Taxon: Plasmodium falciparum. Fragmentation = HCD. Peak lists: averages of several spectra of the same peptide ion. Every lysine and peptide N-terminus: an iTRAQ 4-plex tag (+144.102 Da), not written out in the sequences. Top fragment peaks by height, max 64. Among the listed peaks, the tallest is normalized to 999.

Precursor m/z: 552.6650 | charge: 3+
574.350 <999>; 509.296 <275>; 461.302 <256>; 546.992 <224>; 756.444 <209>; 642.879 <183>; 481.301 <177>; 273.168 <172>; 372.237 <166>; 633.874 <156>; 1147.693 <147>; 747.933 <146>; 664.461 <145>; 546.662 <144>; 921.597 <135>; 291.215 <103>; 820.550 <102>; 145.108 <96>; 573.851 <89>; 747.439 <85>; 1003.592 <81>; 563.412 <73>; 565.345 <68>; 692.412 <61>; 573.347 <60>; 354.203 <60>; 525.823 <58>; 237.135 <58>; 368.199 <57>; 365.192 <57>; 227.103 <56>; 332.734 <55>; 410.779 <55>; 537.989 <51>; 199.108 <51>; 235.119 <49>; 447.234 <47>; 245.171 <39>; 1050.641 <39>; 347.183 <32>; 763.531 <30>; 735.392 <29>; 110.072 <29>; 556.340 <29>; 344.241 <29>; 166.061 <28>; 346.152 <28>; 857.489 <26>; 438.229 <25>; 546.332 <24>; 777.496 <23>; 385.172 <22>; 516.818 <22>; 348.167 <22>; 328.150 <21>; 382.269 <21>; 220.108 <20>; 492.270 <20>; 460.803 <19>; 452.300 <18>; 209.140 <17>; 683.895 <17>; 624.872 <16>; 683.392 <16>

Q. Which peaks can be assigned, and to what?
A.
m/z 110.072: imm. H
m/z 145.108: whole tag
m/z 199.108: int(PE-CO)
m/z 209.140: int(VH-CO)
m/z 227.103: int(PE)
m/z 235.119: int(HP)
m/z 237.135: int(VH)
m/z 245.171: a1+
m/z 273.168: b1+
m/z 291.215: y1+
m/z 328.150: int(PET)
m/z 332.734: y3++
m/z 344.241: a2+
m/z 368.199: b5++
m/z 372.237: b2+
m/z 382.269: y4++
m/z 385.172: int(PETG)
m/z 410.779: y5++
m/z 438.229: b7-H2O++
m/z 447.234: b7++
m/z 452.300: y6-H2O++
m/z 461.302: y6++
m/z 481.301: a3+
m/z 492.270: b3-NH3+
m/z 509.296: b3+
m/z 516.818: y7-H2O++
m/z 525.823: y7++
m/z 546.662: precursor-H2O+++
m/z 546.992: precursor-NH3+++
m/z 563.412: y2+
m/z 565.345: y8-H2O++
m/z 574.350: y8++
m/z 633.874: y9-H2O++
m/z 642.879: y9++
m/z 664.461: y3+
m/z 683.392: b10++
m/z 683.895: y10-NH3++
m/z 692.412: y10++
m/z 735.392: b5+
m/z 763.531: y4+
m/z 820.550: y5+
m/z 921.597: y6+
m/z 1050.641: y7+
m/z 1147.693: y8+

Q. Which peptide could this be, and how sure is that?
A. QVHPETGVTKK
Confidence: very high, 99%

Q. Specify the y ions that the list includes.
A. y1, y2, y3, y4, y5, y6, y7, y8, y9 and y10.

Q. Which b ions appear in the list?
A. b1, b2, b3, b5, b7 and b10.